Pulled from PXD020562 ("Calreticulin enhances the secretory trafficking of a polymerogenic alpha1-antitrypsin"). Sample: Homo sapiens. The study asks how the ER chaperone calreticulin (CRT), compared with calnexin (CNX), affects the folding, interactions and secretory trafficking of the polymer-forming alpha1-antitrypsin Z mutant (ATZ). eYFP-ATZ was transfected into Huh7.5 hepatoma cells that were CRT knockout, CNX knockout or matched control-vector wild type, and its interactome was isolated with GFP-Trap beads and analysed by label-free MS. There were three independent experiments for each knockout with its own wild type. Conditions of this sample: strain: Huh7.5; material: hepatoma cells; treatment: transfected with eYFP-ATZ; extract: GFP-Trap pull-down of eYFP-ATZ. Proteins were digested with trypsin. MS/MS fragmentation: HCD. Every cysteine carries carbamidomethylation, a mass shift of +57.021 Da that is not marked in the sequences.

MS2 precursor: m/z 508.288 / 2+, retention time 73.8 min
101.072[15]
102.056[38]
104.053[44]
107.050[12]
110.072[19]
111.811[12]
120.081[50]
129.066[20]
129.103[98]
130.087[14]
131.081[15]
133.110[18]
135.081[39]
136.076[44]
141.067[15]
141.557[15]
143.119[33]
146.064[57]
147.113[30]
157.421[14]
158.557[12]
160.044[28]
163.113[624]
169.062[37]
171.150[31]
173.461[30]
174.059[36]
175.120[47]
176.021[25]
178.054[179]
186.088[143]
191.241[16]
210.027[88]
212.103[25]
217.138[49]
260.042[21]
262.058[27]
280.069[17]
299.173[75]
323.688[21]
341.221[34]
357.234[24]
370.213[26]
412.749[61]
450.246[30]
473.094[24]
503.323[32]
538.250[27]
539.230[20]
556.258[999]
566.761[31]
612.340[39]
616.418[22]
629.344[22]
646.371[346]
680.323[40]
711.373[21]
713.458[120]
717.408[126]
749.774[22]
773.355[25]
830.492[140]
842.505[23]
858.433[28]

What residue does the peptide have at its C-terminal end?
Arginine (R)

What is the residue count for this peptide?
It has 9 residues.

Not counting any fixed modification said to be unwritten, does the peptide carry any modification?
Nope.

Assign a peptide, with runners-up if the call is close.
GQLAPVFQR (almost certain, 99%)

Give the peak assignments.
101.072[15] imm Q
102.056[38] ?
104.053[44] ?
107.050[12] ?
110.072[19] ?
111.811[12] ?
120.081[50] imm F
129.066[20] ?
129.103[98] ?
130.087[14] ?
131.081[15] ?
133.110[18] ?
135.081[39] ?
136.076[44] ?
141.067[15] ?
141.557[15] ?
143.119[33] ?
146.064[57] ?
147.113[30] ?
157.421[14] ?
158.557[12] ?
160.044[28] ?
163.113[624] ?
169.062[37] b_2-NH3
171.150[31] ?
173.461[30] ?
174.059[36] ?
175.120[47] y_1
176.021[25] ?
178.054[179] ?
186.088[143] b_2
191.241[16] ?
210.027[88] ?
212.103[25] ?
217.138[49] ?
260.042[21] ?
262.058[27] ?
280.069[17] ?
299.173[75] b_3
323.688[21] y_5++
341.221[34] ?
357.234[24] ?
370.213[26] b_4
412.749[61] ?
450.246[30] y_3
473.094[24] ?
503.323[32] ?
538.250[27] ?
539.230[20] ?
556.258[999] ?
566.761[31] ?
612.340[39] ?
616.418[22] ?
629.344[22] y_5-NH3
646.371[346] y_5
680.323[40] ?
711.373[21] ?
713.458[120] ?
717.408[126] y_6
749.774[22] ?
773.355[25] ?
830.492[140] y_7
842.505[23] ?
858.433[28] ?